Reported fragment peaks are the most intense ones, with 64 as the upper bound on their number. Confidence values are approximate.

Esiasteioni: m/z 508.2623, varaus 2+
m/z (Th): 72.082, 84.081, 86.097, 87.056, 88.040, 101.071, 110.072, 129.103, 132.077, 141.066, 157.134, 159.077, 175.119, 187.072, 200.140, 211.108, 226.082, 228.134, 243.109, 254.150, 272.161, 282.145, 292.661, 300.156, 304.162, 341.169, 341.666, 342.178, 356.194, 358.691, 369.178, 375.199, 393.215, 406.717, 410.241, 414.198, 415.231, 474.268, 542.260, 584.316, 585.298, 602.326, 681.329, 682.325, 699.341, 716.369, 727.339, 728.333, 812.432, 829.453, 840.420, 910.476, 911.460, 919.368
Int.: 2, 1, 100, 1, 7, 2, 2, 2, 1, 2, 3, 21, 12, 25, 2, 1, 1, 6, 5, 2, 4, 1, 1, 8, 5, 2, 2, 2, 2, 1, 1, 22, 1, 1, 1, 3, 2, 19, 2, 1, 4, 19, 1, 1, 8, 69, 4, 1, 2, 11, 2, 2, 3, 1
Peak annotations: 175.119 [y1], 304.162 [y2], 375.199 [y3], 474.268 [y4], 602.326 [y5], 716.369 [y6], 358.691 [y6^2], 829.453 [y7], 415.231 [y7^2], 187.072 [b2], 300.156 [b3], 414.198 [b4], 542.260 [b5], 584.316 [y5-H2O], 585.298 [y5-NH3], 292.661 [y5-H2O^2], 699.341 [y6-NH3], 812.432 [y7-NH3], 406.717 [y7-NH3^2], 282.145 [b3-H2O], 88.040 [a1], 159.077 [a2], 272.161 [a3], 200.140 [int IN-CO], 228.134 [int IN], 243.109 [int NQ], 342.178 [int NQV], 356.194 [int INQ], 72.082 [V immonium], 86.097 [L/I immonium], 87.056 [N immonium], 101.071 [Q immonium]
Suggested sequence: DAINQVAER
Probability: 99%
Modifications: none | Elemental formula: C41H70N14O16 | Mass error: +0.6 ppm | Explained intensity: 91% | Neutral mass: 1014.510 Da | Residues whose order the peaks leave open: D1-A2

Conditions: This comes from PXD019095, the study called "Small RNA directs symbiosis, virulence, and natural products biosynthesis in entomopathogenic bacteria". Organism of origin: Photorhabdus laumondii. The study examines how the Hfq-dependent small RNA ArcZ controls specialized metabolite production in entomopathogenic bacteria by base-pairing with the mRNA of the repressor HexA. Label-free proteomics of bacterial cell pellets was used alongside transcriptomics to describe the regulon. Enzyme used for proteolysis: trypsin. Data acquired on Q Exactive.